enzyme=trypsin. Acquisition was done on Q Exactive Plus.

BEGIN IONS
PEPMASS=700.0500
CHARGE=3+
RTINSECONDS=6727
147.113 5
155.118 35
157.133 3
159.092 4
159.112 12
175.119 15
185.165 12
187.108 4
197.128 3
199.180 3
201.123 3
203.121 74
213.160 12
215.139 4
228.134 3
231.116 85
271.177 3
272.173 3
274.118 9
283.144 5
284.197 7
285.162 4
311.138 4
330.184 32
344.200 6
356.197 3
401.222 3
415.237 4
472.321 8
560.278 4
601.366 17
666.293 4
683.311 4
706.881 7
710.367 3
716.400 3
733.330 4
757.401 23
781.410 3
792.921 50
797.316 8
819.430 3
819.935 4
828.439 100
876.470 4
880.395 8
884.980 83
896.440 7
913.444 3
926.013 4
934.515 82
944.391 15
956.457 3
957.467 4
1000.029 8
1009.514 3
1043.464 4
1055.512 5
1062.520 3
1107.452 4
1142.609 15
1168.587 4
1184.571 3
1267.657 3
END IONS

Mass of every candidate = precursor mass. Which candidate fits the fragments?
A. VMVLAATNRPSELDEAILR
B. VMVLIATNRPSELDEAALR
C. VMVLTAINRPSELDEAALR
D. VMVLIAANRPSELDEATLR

Candidate A: VMVLAATNRPSELDEAILR. b and y ions that find a matching peak: 14 for A, 7 for B, 7 for C and 8 for D.

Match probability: 0.99
Peaks accounted for: 175.119 y1, 185.165 int VL-CO, 203.121 a2, 213.160 int VL, 231.116 b2, 271.177 y2-NH3, 284.197 int VLA, 330.184 b3, 344.200 int MVL, 415.237 int MVLA, 472.321 y4, 601.366 y5, 706.881 y12^2, 716.400 y6, 757.401 y13^2, 792.921 y14^2, 819.430 y15-H2O^2, 819.935 y15-H2O^2+i, 828.439 y15^2, 876.470 y16-NH3^2, 884.980 y16^2, 934.515 y17^2, 1000.029 y18^2, 1142.609 y10